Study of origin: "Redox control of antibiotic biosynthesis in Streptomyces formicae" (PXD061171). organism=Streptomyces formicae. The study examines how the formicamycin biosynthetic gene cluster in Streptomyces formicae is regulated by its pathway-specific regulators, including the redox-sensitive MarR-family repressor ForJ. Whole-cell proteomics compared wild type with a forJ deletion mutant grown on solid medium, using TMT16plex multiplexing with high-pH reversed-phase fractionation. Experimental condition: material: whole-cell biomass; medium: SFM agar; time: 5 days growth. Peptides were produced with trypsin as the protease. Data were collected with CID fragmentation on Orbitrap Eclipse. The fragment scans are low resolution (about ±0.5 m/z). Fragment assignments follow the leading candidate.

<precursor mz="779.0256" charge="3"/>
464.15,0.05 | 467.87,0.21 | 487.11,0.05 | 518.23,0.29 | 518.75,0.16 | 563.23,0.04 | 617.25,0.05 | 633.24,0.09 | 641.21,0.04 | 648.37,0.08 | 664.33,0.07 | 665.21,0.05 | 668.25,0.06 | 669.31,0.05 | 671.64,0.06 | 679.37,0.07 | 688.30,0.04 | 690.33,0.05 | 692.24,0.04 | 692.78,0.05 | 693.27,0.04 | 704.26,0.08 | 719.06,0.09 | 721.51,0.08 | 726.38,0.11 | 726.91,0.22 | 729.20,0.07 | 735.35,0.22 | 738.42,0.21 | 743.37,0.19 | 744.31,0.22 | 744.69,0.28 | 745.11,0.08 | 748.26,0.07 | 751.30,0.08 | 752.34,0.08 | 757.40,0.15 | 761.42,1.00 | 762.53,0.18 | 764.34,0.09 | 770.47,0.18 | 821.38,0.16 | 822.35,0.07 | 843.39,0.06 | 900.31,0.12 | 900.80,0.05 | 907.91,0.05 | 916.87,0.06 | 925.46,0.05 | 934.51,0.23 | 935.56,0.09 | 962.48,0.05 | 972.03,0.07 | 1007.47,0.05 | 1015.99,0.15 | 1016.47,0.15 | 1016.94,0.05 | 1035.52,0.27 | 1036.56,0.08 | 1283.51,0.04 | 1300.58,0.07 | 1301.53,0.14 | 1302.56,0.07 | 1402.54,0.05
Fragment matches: 467.87 is b7++, 518.23 is b8++, 617.25 is b4-H2O+, 633.24 is y6+, 743.37 is b12-H2O++ or y7-H2O+, 744.31 is y7-NH3+, 752.34 is b12++, 761.42 is y7+, 762.53 is y7+ 13C, 821.38 is b6+, 822.35 is b6+ 13C, 934.51 is b7+, 935.56 is b7+ 13C, 1016.47 is b17++, 1035.52 is b8+, 1036.56 is b8+ 13C, 1283.51 is y12-NH3+, 1300.58 is y12+
Best candidate: [TMTpro]-GESGDALTPNQEAQEQANGD (0.90)
Modifications: a TMTpro tag on the N-terminus
Molecular formula: C87[13C]7H148N26[15N]2O41
Calculated monoisotopic mass: 2334.0532 Da
Precursor mass error: +0.7 ppm
Matched intensity: 46%
Cleavages seen: 7 of 19
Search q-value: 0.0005
Protein: YfhD family protein (KY5_2519, A0A291Q7S3)
Residues: 46-65
Measured neutral mass: 2334.055 Da